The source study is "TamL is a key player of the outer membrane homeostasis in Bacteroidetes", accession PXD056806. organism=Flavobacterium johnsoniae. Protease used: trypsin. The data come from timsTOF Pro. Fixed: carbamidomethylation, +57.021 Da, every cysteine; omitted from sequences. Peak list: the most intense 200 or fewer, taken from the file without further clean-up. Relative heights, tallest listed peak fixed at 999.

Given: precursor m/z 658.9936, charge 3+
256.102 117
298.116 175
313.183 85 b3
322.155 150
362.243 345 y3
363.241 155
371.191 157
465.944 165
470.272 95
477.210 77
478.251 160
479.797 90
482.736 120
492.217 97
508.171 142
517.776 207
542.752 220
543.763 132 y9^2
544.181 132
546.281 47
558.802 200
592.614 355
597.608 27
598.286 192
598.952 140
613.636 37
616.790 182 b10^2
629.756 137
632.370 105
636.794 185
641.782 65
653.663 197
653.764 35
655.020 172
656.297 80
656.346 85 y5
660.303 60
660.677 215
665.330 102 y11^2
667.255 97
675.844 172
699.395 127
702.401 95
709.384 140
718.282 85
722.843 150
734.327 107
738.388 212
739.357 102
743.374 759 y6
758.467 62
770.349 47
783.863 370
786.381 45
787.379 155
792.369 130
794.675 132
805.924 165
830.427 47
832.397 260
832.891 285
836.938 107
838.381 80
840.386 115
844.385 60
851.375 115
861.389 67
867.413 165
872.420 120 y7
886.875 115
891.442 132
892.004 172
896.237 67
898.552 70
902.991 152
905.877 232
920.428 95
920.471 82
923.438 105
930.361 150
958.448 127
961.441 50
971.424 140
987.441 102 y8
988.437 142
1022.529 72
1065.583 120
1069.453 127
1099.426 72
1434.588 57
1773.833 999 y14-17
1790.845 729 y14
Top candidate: ALQWFDKVDESYMSKK
How sure: secure, 99%
Modifications: none
Calculated mass: 1973.9557 Da
Mass error: +1.7 ppm
Bond coverage: 9 of 15
From protein: Tetratricopeptide repeat-containing protein (SAMN05444388_10615, A0A1M5PRA7)
Protein's organism: Flavobacterium johnsoniae
Observed mass: 1973.959 Da